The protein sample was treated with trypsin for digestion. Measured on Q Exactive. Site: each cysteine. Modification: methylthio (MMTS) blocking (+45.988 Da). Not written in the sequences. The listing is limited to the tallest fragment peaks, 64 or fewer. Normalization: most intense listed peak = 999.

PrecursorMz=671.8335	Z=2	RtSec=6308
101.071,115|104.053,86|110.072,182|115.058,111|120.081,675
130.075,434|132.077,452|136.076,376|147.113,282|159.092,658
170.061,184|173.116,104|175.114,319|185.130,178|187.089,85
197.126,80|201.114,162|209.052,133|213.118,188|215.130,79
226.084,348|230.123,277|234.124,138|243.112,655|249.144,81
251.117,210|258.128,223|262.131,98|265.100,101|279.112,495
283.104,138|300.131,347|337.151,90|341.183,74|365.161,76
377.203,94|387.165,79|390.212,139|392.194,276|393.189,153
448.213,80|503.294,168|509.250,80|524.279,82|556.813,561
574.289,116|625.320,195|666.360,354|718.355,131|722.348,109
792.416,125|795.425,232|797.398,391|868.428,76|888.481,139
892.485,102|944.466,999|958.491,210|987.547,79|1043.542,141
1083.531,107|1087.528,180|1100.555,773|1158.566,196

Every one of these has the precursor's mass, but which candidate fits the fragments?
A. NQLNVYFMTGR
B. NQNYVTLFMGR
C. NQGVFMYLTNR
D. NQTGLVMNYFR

NQGVFMYLTNR, option C.

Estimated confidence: very strong, 99%
Ions assigned: 390.212 y3 | 503.294 y4 | 666.360 y5 | 797.398 y6 | 944.466 y7 | 1043.542 y8 | 1100.555 y9 | 243.112 b2 | 300.131 b3 | 1083.531 y9-NH3 | 226.084 b2-NH3 | 283.104 b3-NH3 | 101.071 immonium Q | 104.053 immonium M | 120.081 immonium F | 136.076 immonium Y